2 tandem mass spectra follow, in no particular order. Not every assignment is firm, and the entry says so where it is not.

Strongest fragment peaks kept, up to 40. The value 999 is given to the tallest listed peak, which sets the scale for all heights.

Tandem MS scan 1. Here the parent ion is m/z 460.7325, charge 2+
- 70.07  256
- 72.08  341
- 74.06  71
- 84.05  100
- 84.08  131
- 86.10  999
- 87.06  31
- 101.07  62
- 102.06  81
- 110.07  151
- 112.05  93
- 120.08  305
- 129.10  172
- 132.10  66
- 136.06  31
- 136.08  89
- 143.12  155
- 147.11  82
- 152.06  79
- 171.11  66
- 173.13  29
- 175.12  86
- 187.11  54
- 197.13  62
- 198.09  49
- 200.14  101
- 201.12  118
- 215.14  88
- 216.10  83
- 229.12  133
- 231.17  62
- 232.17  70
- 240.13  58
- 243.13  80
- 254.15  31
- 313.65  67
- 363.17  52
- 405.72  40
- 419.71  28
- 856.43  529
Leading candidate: no peptide assigned

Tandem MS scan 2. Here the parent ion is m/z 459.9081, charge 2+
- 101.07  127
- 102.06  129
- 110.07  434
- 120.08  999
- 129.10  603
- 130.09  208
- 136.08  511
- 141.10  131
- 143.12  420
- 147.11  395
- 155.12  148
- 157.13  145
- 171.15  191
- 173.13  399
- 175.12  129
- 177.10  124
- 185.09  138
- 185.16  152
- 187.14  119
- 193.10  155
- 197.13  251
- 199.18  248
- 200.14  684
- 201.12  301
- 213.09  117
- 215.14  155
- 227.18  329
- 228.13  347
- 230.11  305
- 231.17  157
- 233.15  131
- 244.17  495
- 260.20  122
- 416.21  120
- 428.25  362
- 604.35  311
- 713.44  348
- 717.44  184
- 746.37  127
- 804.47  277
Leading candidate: no peptide assigned

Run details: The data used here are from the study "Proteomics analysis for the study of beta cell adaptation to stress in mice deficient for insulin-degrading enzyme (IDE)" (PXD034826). Organism(s): Mus musculus. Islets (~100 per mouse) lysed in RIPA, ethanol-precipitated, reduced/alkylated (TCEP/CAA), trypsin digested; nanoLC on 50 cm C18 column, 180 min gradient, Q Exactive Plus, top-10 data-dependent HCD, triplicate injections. Conditions of this sample: strain: NOD; material: pancreatic islets. Peptides were generated by digestion with trypsin. Charge deconvolution was applied to those fragments whose charge was readable.